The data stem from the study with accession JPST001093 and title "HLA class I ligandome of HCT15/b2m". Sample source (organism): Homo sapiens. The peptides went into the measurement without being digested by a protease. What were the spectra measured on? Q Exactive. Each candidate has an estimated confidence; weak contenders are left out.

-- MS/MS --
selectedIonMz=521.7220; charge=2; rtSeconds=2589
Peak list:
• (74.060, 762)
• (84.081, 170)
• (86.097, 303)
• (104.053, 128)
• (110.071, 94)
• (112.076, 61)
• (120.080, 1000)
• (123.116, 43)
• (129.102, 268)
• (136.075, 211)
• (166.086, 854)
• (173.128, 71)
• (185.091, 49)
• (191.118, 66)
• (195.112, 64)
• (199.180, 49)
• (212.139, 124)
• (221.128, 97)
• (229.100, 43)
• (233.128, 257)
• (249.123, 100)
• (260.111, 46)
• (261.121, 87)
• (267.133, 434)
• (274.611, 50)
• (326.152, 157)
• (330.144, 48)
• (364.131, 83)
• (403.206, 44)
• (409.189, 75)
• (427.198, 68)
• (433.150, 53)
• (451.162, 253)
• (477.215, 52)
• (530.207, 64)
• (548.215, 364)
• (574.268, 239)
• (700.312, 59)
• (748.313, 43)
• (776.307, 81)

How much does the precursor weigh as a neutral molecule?
A neutral mass of 1041.429 Da follows from (m/z − 1.00728) × 2.

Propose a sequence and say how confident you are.
1) PYCSPPMTF (confident)

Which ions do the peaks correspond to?
ion	m/z
imm. T	74.060
imm. M	104.053
imm. F	120.080
imm. Y	136.075
y1	166.086
internal-SP	185.091
internal-PP	195.112
internal-PM	229.100
a2	233.128
y2-H2O	249.123
b2	261.121
y2	267.133
internal-PPM	326.152
b3	364.131
internal-PPMT	427.198
b4-H2O	433.150
b4	451.162
y4-H2O	477.215
b5-H2O	530.207
b5	548.215
y5-H2O	574.268
a7	748.313
b7	776.307

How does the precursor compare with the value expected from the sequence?
Expected m/z 521.7223; deviation -0.5 ppm.

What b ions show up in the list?
b2, b3, b4, b5 and b7.

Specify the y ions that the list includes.
y1 and y2.

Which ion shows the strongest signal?
The ion at m/z 120.080 is imm. F, corresponding to the immonium ion of phenylalanine.